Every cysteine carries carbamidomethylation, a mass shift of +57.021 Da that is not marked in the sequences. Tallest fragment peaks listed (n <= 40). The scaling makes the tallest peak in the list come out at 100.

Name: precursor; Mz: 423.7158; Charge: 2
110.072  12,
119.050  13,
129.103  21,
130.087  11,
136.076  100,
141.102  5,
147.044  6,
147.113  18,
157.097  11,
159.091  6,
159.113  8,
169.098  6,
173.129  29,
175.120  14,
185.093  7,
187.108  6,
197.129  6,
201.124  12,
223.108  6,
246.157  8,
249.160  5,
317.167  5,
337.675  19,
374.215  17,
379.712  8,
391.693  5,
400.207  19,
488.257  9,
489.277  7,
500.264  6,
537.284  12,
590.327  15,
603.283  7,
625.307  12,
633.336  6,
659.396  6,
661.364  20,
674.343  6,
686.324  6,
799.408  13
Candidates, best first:
1. ATHGFWK (confidence 99%)
Formula: C41H55N11O9
Monoisotopic mass: 845.4184 Da
Precursor mass error: -1.6 ppm
Protein: inorganic diphosphatase (ppa1b, Q568N9)
Taxon: Danio rerio
Precursor neutral mass: 845.417 Da
Order not shown by the fragments: A1-T2, G4-W6
Marked peaks:
  110.072 imm. H
  129.103 y1-H2O
  130.087 y1-NH3
  147.113 y1
  159.091 imm. W
  337.675 y5++
  537.284 y4
  674.343 y5

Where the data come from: Source organism: Danio rerio. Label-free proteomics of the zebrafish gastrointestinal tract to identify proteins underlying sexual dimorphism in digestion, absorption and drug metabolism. Proteins were digested with trypsin. Spectra from Q Exactive HF, fragmentation method HCD.